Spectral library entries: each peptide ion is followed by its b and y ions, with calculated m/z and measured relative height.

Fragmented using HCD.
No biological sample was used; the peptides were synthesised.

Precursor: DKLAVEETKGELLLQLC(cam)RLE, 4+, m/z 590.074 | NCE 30
148.0604  0.37 "y1", 244.1292  0.09 "b2", 261.1445  0.07 "y2", 289.1418  0.04 "y4++", 345.6838  0.16 "y5++", 357.2133  0.11 "b3", 409.7131  0.10 "y6++", 417.2456  0.10 "y3", 428.2504  0.18 "b4", 466.2551  0.06 "y7++"
513.9591  0.02 "b14+++", 527.3188  0.27 "b5", 577.2762  0.85 "y4", 594.3400  0.03 "b16+++", 600.8090  0.17 "b11++", 643.8605  0.04 "y10++", 656.3614  0.14 "b6", 657.3510  0.75 "b12++", 690.3604  0.98 "y5", 699.7173  0.07 "b18+++"
705.3890  0.18 "y18+++", 713.8930  1.00 "b13++", 737.4119  0.05 "b19+++", 770.4351  0.27 "b14++", 785.4039  0.11 "b7", 818.4189  0.58 "y6", 834.4644  0.16 "b15++", 886.4517  0.11 "b8", 931.5030  0.08 "y7", 1014.5466  0.05 "b9"
1071.5681  0.03 "b10", 1313.6947  0.03 "b12"

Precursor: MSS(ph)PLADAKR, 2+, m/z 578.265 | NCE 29
175.1190  0.22 "y1", 219.0798  0.10 "b2", 303.2139  0.03 "y2", 337.2032  0.02 "y6++", 374.2510  0.20 "y3", 385.7296  0.81 "y7++", 386.0782  0.21 "b3", 469.2288  0.12 "y8++", 489.2780  0.28 "y4", 512.7448  0.09 "y9++"
560.3151  0.72 "y5", 596.2150  0.03 "b5", 673.3992  0.17 "y6", 770.4519  1.00 "y7", 937.4503  0.05 "y8", 1024.4823  0.06 "y9"

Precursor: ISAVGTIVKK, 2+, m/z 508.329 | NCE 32
147.1128  0.31 "y1", 201.1234  0.36 "b2", 272.1605  0.22 "b3", 275.2078  0.24 "y2", 323.2183  0.01 "y6++", 371.2289  0.17 "b4", 372.7525  0.10 "y7++", 374.2762  0.19 "y3", 408.2711  0.14 "y8++", 428.2504  0.01 "b5"
487.3603  0.08 "y4", 529.2980  0.06 "b6", 588.4079  0.08 "y5", 645.4294  0.84 "y6", 744.4978  0.45 "y7", 815.5349  0.71 "y8", 902.5670  1.00 "y9"

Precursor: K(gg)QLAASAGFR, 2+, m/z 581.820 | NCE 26
175.1190  0.05 "y1", 371.2037  0.29 "b2", 379.2088  0.03 "y3", 450.2459  0.06 "y4", 484.2878  0.27 "b3", 537.2780  0.18 "y5", 555.3250  0.12 "b4", 608.3151  0.30 "y6", 626.3621  0.11 "b5", 679.3522  0.57 "y7"
713.3940  0.05 "b6", 784.4312  0.02 "b7", 792.4363  1.00 "y8", 920.4948  0.16 "y9", 988.5211  0.03 "b9"

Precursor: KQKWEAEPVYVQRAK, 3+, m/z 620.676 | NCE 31
147.1128  0.08 "y1", 218.1499  0.03 "y2", 257.1608  0.06 "b2", 301.1927  0.04 "y5++", 374.2510  0.05 "y3", 382.7243  0.21 "y6++", 385.2558  0.06 "b3", 386.2110  0.04 "b6++", 450.7323  0.12 "b7++", 480.7849  0.73 "y8++"
499.2587  0.28 "b8++", 502.3096  0.24 "y4", 548.7929  0.19 "b9++", 571.3351  0.02 "b4", 601.3780  0.36 "y5", 630.3246  0.06 "b10++", 645.3461  0.06 "y11++", 679.8588  0.02 "b11++", 700.3777  0.06 "b5", 738.3857  0.12 "y12++"
764.4413  1.00 "y6", 771.4148  0.06 "b6", 802.4332  0.26 "y13++", 821.9387  0.02 "b13++", 857.4572  0.05 "b14++", 863.5098  0.16 "y7", 866.4625  0.10 "y14++", 900.4574  0.34 "b7", 960.5625  0.45 "y8", 1089.6051  0.03 "y9"
1096.5786  0.08 "b9", 1160.6422  0.02 "y10"

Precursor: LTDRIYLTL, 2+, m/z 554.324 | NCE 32
132.1019  0.36 "y1", 215.1390  0.27 "b2", 233.1496  0.73 "y2", 300.1792  0.01 "b5++", 346.2336  0.02 "y3", 381.7109  0.05 "b6++", 438.2529  0.01 "b7++", 486.2671  0.19 "b4", 488.7767  0.07 "b8++", 599.3511  0.20 "b5"
762.4145  0.86 "b6", 778.4822  0.02 "y6", 875.4985  1.00 "b7", 893.5091  0.14 "y7", 976.5462  0.33 "b8", 994.5568  0.14 "y8"

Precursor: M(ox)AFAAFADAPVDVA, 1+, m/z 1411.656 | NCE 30
219.0798  0.40 "b2", 366.1482  0.32 "b3", 437.1853  0.66 "b4", 500.2715  1.00 "y5", 508.2224  0.84 "b5", 571.3086  0.28 "y6", 655.2908  0.56 "b6", 726.3279  0.35 "b7", 841.3549  0.52 "b8", 912.3920  0.27 "b9"

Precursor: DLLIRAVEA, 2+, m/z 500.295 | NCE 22
219.0975  0.29 "y2", 229.1183  0.95 "b2", 318.1660  0.03 "y3", 341.7159  0.11 "b6++", 342.2024  0.46 "b3", 386.2398  0.28 "y7++", 389.2031  0.02 "y4", 391.2502  0.08 "b7++", 442.7818  0.01 "y8++", 455.2864  0.08 "b4"
455.7715  0.29 "b8++", 545.3042  0.33 "y5", 611.3875  0.08 "b5", 658.3882  0.82 "y6", 682.4246  0.28 "b6", 771.4723  1.00 "y7", 781.4930  0.75 "b7", 910.5356  0.20 "b8"